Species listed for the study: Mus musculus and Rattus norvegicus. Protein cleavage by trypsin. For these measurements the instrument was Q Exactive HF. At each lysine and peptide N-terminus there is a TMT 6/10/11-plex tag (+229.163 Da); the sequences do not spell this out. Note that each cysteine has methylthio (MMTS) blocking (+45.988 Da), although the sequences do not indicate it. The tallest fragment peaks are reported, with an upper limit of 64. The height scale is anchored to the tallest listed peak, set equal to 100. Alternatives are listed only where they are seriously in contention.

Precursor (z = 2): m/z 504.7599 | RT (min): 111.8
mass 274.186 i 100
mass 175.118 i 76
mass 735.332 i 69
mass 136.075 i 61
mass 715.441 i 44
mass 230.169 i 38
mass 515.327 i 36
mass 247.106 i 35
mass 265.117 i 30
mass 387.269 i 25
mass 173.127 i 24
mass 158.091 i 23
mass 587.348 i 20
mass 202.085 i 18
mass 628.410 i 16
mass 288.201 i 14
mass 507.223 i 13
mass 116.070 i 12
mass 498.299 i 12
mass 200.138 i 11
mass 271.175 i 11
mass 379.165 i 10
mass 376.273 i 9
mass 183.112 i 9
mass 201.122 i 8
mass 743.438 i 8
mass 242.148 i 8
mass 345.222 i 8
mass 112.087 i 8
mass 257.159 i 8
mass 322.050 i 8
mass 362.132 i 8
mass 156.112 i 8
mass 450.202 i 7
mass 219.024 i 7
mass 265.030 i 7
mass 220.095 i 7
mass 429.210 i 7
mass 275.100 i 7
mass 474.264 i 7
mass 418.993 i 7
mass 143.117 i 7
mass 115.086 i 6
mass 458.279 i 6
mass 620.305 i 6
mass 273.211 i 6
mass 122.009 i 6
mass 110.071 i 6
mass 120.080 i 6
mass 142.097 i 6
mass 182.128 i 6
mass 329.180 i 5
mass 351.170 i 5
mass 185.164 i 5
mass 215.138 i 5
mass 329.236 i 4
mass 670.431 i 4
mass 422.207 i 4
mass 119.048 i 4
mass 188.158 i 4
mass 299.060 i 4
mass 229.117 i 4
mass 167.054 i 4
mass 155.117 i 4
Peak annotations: 175.118 y1 +R, 274.186 y2 +V, 379.165 b1 +C, 450.202 b2 +A, 507.223 b3 +G, 620.305 b4 +I, 735.332 b5 +D, 158.091 y1-NH3, 257.159 y2-NH3, 351.170 a1, 422.207 a2, 242.148 int AGI, 112.087 imm(R-NH3), 230.169 tag ion
Interpretation: CAGIDVR (very likely)
Elemental formula: C38[13C]4H74N11[15N]O12S2; Monoisotopic mass: 1007.5095 Da; Mass error: -4.2 ppm; Matched intensity: 39%; Cleavages seen: 6 of 6; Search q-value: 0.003; Observed mass: 1007.505 Da; Order taken from the database: none